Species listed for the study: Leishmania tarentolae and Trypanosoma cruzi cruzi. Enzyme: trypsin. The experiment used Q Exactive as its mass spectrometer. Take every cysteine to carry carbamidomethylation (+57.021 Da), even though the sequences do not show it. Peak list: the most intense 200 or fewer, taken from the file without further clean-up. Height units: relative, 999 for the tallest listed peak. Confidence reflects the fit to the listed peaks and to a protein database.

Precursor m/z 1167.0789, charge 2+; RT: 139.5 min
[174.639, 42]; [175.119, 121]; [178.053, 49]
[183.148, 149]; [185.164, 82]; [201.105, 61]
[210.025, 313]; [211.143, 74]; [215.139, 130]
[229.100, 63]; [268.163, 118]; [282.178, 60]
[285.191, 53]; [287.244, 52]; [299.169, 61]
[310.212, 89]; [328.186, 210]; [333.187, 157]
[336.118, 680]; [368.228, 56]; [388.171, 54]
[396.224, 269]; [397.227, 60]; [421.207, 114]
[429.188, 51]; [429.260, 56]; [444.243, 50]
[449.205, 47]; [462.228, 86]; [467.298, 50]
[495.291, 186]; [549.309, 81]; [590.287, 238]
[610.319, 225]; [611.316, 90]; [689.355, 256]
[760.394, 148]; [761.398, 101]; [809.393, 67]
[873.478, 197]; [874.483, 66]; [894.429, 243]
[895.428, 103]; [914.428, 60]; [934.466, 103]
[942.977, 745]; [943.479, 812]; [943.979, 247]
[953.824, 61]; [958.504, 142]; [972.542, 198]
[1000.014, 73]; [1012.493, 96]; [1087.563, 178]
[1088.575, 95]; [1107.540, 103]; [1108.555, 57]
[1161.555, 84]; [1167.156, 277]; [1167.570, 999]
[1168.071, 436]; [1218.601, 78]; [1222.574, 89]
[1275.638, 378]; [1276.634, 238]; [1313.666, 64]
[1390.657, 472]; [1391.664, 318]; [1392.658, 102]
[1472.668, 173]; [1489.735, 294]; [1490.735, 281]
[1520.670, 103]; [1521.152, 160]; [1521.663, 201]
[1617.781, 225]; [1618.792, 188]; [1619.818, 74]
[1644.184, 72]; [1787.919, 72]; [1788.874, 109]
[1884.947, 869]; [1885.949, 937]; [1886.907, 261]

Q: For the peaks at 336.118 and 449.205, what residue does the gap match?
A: Observed difference: 113.087. Matching residue: leucine or isoleucine (L/I). Residue mass: 113.084.

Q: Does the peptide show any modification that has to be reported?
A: No modification to report.

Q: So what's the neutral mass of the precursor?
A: 2332.143 Da, found by subtracting 1.00728 from the m/z and multiplying the difference by 2.

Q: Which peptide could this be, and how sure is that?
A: GDYIPGLQVDGMDVLAVQEGTR [0.99]

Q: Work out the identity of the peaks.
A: 175.119 y1 +R, 333.187 y3 +GT, 462.228 y4 +E, 590.287 y5 +Q, 689.355 y6 +V, 760.394 y7 +A, 873.478 y8 +L, 972.542 y9 +V, 1087.563 y10 +D, 1218.601 y11 +M, 1275.638 y12 +G, 1390.657 y13 +D, 1489.735 y14 +V, 1617.781 y15 +Q, 809.393 y15^2+, 1787.919 y17 +GL, 1884.947 y18 +P, 942.977 y18^2+, 336.118 b3 +GDY, 449.205 b4 +I, 934.466 y18-17^2+, 421.207 a4, 183.148 IP-28 internal, 211.143 IP internal, 268.163 IPG internal, 299.169 GLQ internal, 328.186 DVL internal, 396.224 PGLQ internal, 495.291 PGLQV internal, 610.319 PGLQVD internal, 397.227 PGLQ internal isotope, 761.398 y7 isotope, 874.483 y8 isotope, 943.479 y18^2+ isotope, 943.979 y18^2+ 2nd isotope, 1088.575 y10 isotope, 1276.634 y12 isotope, 1391.664 y13 isotope, 1392.658 y13 2nd isotope, 1490.735 y14 isotope, 1618.792 y15 isotope, 1885.949 y18 isotope

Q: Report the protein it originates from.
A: Pyruvate dehydrogenase E1 component subunit alpha (C3747_2g671, O96865, Trypanosoma cruzi), residues 237 to 258; the same sequence is also encoded elsewhere (other genes: 4).